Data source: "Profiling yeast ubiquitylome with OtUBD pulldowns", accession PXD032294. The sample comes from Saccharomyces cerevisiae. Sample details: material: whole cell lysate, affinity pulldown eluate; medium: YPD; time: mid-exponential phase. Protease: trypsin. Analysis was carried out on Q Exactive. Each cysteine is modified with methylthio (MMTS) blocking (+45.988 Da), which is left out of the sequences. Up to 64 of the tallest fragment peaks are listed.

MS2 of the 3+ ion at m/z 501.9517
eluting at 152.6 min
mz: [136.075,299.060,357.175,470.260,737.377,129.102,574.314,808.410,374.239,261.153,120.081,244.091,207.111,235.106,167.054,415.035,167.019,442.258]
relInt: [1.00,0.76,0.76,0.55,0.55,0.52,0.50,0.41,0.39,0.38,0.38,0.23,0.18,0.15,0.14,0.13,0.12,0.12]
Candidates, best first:
1) IDGALILAYAELNK, probability 99%
Molecular formula: C69H114N16O21 | Precursor error: -0.8 ppm | Explained intensity: 77% | Backbone bonds with an ion: 7 of 13 | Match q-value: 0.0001 | Protein match: Clathrin heavy chain (CHC1, P22137) | Location: 1175-1188 | Residues whose order the peaks leave open: I1-A4, A10-E11, N13-K14
Peak annotations: 129.102 y1-H2O; 136.075 immonium Y; 207.111 int(AY-CO); 235.106 int(AY); 244.091 int(DGA); 261.153 y2; 357.175 b4; 374.239 y3; 470.260 b5; 574.314 y5; 737.377 y6; 808.410 y7